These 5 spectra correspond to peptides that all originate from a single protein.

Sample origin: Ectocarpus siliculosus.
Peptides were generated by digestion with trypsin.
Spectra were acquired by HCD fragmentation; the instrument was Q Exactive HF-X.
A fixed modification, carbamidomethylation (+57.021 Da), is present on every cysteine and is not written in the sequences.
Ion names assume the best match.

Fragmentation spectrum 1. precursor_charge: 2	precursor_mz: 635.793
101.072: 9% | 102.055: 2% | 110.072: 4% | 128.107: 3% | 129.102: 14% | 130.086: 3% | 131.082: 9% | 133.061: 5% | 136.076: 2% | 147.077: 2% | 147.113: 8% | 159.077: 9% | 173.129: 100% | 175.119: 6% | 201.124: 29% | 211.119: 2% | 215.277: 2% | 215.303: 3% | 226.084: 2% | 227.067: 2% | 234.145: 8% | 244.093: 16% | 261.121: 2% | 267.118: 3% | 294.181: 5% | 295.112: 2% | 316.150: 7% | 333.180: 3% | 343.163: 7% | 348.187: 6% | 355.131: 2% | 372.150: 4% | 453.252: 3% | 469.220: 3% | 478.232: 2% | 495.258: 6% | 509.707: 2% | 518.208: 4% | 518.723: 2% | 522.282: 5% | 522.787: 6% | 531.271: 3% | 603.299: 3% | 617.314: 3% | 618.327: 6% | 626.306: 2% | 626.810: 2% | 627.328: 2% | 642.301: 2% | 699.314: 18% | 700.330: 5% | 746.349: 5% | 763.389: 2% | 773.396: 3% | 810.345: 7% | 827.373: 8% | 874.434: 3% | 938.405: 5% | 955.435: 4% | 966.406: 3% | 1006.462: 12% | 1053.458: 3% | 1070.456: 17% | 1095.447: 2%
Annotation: 147.113 (y1), 234.145 (y2), 348.187 (y3), 495.258 (y4), 699.314 (y6), 827.373 (y7), 955.435 (y8), 1070.456 (y9), 201.124 (b2), 316.150 (b3), 129.102 (y1-H2O), 130.086 (y1-NH3), 478.232 (y4-NH3), 810.345 (y7-NH3), 938.405 (y8-NH3), 1006.462 (y9-CH4SO), 173.129 (a2), 244.093 (int DQ), 267.118 (int M[Oxidation]F-CO), 295.112 (int M[Oxidation]F), 343.163 (int VDQ), 372.150 (int DQQ), 101.072 (Imm-Q)
Top hit: TVDQQGM[Oxidation]FNSK
Assignment confidence: 0.99
Could also be: nothing close

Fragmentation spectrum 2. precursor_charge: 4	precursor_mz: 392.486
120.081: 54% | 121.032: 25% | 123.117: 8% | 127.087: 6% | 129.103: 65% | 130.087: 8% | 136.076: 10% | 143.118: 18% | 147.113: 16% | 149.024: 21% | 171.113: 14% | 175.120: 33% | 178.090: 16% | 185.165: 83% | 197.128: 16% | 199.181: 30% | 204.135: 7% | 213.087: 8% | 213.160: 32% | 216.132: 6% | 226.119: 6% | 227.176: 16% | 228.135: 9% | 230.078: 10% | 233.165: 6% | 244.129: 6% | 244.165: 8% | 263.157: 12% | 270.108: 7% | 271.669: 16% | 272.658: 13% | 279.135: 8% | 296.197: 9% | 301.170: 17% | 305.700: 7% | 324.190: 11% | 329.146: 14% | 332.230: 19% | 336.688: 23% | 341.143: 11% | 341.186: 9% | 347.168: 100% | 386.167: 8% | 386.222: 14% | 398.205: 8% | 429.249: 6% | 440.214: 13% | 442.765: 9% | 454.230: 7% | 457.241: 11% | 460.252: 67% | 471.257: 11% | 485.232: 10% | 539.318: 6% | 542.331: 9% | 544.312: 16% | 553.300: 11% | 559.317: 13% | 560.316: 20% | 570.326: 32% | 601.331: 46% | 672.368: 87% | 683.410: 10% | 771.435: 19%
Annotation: 147.113 (y1), 204.135 (y2), 332.230 (y3), 544.312 (y5), 272.658 (y5^2), 601.331 (y6), 301.170 (y6^2), 672.368 (y7), 336.688 (y7^2), 771.435 (y8), 386.222 (y8^2), 442.765 (y9^2), 471.257 (b4), 570.326 (b5), 683.410 (b6), 129.103 (y1-H2O), 130.087 (y1-NH3), 429.249 (y4-H2O), 454.230 (b4-NH3), 553.300 (b5-NH3), 542.331 (a5), 226.119 (int AGP), 228.135 (int VAG), 270.108 (int GPD), 329.146 (int DNV), 398.205 (int GPDK), 457.241 (int KDNV)
Top hit: IKDNVLLVAGPDKGK
Assignment confidence: 0.99
Could also be: nothing close

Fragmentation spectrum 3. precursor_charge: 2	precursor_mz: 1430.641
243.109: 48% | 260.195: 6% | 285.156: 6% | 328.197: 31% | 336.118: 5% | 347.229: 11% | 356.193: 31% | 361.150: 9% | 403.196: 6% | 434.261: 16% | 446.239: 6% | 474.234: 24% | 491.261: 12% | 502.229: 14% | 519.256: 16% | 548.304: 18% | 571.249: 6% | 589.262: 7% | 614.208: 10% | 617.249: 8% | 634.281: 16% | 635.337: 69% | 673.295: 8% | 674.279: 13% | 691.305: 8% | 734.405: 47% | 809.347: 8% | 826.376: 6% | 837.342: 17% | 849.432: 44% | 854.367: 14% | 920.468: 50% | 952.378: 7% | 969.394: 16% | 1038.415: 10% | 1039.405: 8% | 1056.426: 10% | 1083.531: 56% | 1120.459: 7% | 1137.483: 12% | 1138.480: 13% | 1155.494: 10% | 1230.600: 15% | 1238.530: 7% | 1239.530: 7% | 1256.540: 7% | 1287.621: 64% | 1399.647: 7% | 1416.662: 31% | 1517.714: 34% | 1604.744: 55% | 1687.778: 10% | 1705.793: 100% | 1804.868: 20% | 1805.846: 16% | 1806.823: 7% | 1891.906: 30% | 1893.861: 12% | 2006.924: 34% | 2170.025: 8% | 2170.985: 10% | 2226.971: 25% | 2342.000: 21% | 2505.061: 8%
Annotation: 260.195 (y2), 347.229 (y3), 434.261 (y4), 548.304 (y5), 635.337 (y6), 734.405 (y7), 849.432 (y8), 920.468 (y9), 1083.531 (y10), 1230.600 (y11), 1287.621 (y12), 1416.662 (y13), 1517.714 (y14), 1604.744 (y15), 1705.793 (y16), 1804.868 (y17), 1891.906 (y18), 2006.924 (y19), 243.109 (b3), 356.193 (b4), 519.256 (b5), 634.281 (b6), 691.305 (b7), 854.367 (b8), 969.394 (b9), 1056.426 (b10), 1155.494 (b11), 1256.540 (b12), 1399.647 (y13-NH3), 1687.778 (y16-H2O), 502.229 (b5-NH3), 673.295 (b7-H2O), 674.279 (b7-NH3), 837.342 (b8-NH3), 1038.415 (b10-H2O), 1039.405 (b10-NH3), 1137.483 (b11-H2O), 1238.530 (b12-H2O), 328.197 (a4), 491.261 (a5), 826.376 (a8), 285.156 (int GNL), 336.118 (int YDG), 1138.480 (b11-H2O 13C), 1239.530 (b12-H2O 13C)
Top hit: AGNLYDGYDSVTSTEGFYADVSNSSLK
Assignment confidence: 0.99
Could also be: nothing close

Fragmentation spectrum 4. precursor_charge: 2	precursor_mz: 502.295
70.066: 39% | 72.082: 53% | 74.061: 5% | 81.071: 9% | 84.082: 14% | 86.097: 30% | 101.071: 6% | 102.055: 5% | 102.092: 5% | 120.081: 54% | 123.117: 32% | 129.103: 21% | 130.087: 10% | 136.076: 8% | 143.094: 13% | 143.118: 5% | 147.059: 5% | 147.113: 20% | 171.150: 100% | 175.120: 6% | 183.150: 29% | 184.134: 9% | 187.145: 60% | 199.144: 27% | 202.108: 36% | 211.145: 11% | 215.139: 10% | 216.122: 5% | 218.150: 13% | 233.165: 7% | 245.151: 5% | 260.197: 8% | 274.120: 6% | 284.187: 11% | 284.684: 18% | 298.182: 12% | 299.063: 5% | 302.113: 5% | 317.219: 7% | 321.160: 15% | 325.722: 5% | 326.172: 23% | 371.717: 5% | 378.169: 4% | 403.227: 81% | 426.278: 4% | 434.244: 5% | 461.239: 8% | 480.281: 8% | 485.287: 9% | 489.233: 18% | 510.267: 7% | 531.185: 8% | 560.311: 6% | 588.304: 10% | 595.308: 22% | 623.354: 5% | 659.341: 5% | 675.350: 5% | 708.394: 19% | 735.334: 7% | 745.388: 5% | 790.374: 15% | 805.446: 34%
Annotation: 147.113 (y1), 218.150 (y2), 317.219 (y3), 480.281 (y4), 595.308 (y5), 708.394 (y6), 805.446 (y7), 403.227 (y7^2), 199.144 (b2), 129.103 (y1-H2O), 130.087 (y1-NH3), 171.150 (a2), 183.150 (int PL-CO), 211.145 (int PL), 326.172 (int PLD), 378.169 (int DYV), 489.233 (int PLDY), 588.304 (int PLDYV), 659.341 (int PLDYVA), 70.066 (Imm-P), 72.082 (Imm-V), 84.082 (Imm-K-NH3), 86.097 (Imm-L/I), 136.076 (Imm-Y)
Top hit: VVPLDYVAK
Assignment confidence: 0.99
Could also be: nothing close

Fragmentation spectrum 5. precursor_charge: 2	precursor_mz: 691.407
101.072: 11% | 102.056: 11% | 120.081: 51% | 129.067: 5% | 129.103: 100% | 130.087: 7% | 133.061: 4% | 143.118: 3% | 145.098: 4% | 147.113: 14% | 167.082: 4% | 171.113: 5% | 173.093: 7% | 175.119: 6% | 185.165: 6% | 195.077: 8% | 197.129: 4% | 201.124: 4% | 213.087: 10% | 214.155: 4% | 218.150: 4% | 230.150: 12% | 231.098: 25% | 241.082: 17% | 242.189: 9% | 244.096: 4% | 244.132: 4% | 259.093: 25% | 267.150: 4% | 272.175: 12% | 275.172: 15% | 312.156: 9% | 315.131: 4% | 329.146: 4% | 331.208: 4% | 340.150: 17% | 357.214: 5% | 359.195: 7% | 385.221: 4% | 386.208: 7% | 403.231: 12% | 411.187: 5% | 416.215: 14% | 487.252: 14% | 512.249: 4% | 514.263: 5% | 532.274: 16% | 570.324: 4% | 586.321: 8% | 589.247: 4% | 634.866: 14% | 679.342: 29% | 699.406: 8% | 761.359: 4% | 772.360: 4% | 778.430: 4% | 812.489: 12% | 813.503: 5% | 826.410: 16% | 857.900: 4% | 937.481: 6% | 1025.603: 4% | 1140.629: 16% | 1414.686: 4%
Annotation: 147.113 (y1), 359.195 (y3), 416.215 (y4), 487.252 (y5), 586.321 (y6), 699.406 (y7), 812.489 (y8), 1025.603 (y10), 1140.629 (y11), 634.866 (y12^2), 242.189 (b2), 357.214 (b3), 570.324 (b5), 129.103 (y1-H2O), 130.087 (y1-NH3), 244.132 (y2-H2O), 329.146 (int DNV)
Top hit: IKDNVLLVAGPDK
Assignment confidence: 0.99
Could also be: nothing close
Likely also present: EEVATKTDEDQFFEQGAK/3 at m/z 691.32, with 218.150 (y2), 259.093 (b2), 275.172 (y3), 403.231 (y4), 532.274 (y5), 679.342 (y6), 826.410 (y7)

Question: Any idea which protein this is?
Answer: Uncharacterized protein (Esi_0144_0067, D7FKJ3).

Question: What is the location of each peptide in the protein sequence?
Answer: AGNLYDGYDSVTSTEGFYADVSNSSLK (235-261), IKDNVLLVAGPDK (272-284), IKDNVLLVAGPDKGK (272-286), VVPLDYVAK (320-328), TVDQQGMFNSK (329-339).

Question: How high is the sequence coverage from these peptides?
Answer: Residue count: 62 covered of 348 total (18%).